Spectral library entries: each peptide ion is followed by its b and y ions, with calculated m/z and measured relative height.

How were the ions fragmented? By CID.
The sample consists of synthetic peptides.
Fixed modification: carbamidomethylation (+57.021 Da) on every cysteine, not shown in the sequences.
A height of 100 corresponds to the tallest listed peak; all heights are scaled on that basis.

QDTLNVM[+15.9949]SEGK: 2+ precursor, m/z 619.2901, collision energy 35
204.134 = 12.0 <y2>
244.093 = 9.9 <b2>
284.126 = 0.7 <y5(2+)>
333.177 = 5.0 <y3>
333.660 = 5.0 <y6(2+)>
345.140 = 6.2 <b3>
390.681 = 3.5 <y7(2+)>
420.209 = 35.9 <y4>
447.223 = 10.3 <y8(2+)>
458.225 = 4.5 <b4>
497.747 = 14.4 <y9(2+)>
555.261 = 42.3 <y10(2+)>
567.244 = 85.4 <y5>
572.267 = 4.1 <b5>
666.313 = 61.4 <y6>
671.336 = 4.1 <b6>
780.356 = 100.0 <y7>
818.371 = 9.8 <b7>
893.440 = 20.1 <y8>
905.403 = 0.7 <b8>
994.487 = 28.5 <y9>
1034.446 = 10.0 <b9>
1091.467 = 3.3 <b10>
1109.514 = 6.6 <y10>

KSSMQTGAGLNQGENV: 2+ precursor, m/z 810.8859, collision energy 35
232.129 = 4.8 <y2>
303.166 = 2.3 <b3>
361.172 = 2.0 <y3>
396.189 = 3.9 <b8(2+)>
418.193 = 8.9 <y4>
434.207 = 12.5 <b4>
481.242 = 1.3 <b10(2+)>
538.264 = 1.2 <b11(2+)>
546.252 = 22.3 <y5>
562.265 = 26.9 <b5>
602.293 = 5.9 <b12(2+)>
630.804 = 3.3 <b13(2+)>
660.295 = 53.3 <y6>
663.313 = 36.7 <b6>
695.325 = 31.4 <b14(2+)>
720.334 = 22.5 <b7>
752.346 = 47.9 <b15(2+)>
773.379 = 15.7 <y7>
791.372 = 100.0 <b8>
830.400 = 48.4 <y8>
848.393 = 12.6 <b9>
901.437 = 14.8 <y9>
958.459 = 37.9 <y10>
961.477 = 80.5 <b10>
1059.506 = 44.6 <y11>
1075.520 = 46.0 <b11>
1187.565 = 17.0 <y12>
1203.579 = 49.3 <b12>
1260.600 = 11.2 <b13>
1318.606 = 5.1 <y13>
1389.643 = 42.5 <b14>
1405.638 = 5.6 <y14>

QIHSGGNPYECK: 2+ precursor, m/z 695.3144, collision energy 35
242.150 = 1.4 <b2>
307.143 = 61.8 <y2>
347.667 = 0.2 <b7(2+)>
379.209 = 9.7 <b3>
396.193 = 7.6 <b8(2+)>
434.187 = 0.2 <y7(2+)>
436.186 = 7.8 <y3>
466.241 = 15.1 <b4>
506.214 = 7.2 <y9(2+)>
523.262 = 2.8 <b5>
542.246 = 1.4 <b10(2+)>
574.743 = 100.0 <y10(2+)>
580.284 = 12.2 <b6>
599.249 = 13.4 <y4>
622.262 = 20.9 <b11(2+)>
631.285 = 35.9 <y11(2+)>
791.379 = 0.9 <b8>
810.345 = 5.6 <y6>
867.367 = 8.8 <y7>
924.388 = 31.2 <y8>
954.443 = 5.5 <b9>
1011.420 = 61.4 <y9>
1083.485 = 27.9 <b10>
1148.479 = 36.4 <y10>
1243.516 = 10.5 <b11>
1261.563 = 4.8 <y11>

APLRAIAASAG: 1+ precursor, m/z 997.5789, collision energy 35
282.181 = 2.6 <b3>
305.146 = 0.7 <y4>
376.183 = 2.2 <y5>
438.282 = 55.5 <b4>
489.267 = 5.0 <y6>
509.319 = 17.7 <b5>
560.304 = 13.4 <y7>
622.404 = 21.1 <b6>
693.441 = 42.5 <b7>
716.405 = 73.5 <y8>
764.478 = 43.2 <b8>
829.489 = 59.0 <y9>
851.510 = 35.3 <b9>
922.547 = 100.0 <b10>
926.542 = 17.0 <y10>

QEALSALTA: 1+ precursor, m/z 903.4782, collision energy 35
304.187 = 0.3 <y3>
329.146 = 7.5 <b3>
375.224 = 0.4 <y4>
442.230 = 7.7 <b4>
462.256 = 2.1 <y5>
529.262 = 5.9 <b5>
575.340 = 6.0 <y6>
600.299 = 31.8 <b6>
646.377 = 5.5 <y7>
713.383 = 100.0 <b7>
775.420 = 0.5 <y8>
814.430 = 65.4 <b8>

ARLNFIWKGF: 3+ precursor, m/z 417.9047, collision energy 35
166.086 = 1.5 <y1>
171.118 = 0.1 <b3(2+)>
176.105 = 0.1 <y3(2+)>
223.108 = 0.3 <y2>
228.140 = 0.8 <b4(2+)>
228.146 = 0.8 <b2>
269.145 = 4.4 <y4(2+)>
301.674 = 8.8 <b5(2+)>
325.687 = 7.1 <y5(2+)>
341.230 = 0.2 <b3>
351.203 = 1.4 <y3>
358.216 = 75.3 <b6(2+)>
399.221 = 3.2 <y6(2+)>
451.256 = 0.6 <b7(2+)>
455.272 = 2.7 <b4>
456.242 = 0.7 <y7(2+)>
512.784 = 0.5 <y8(2+)>
515.303 = 0.6 <b8(2+)>
537.282 = 100.0 <y4>
543.814 = 1.7 <b9(2+)>
602.341 = 35.2 <b5>
650.366 = 7.2 <y5>
715.425 = 1.7 <b6>
797.434 = 0.1 <y6>
901.504 = 0.1 <b7>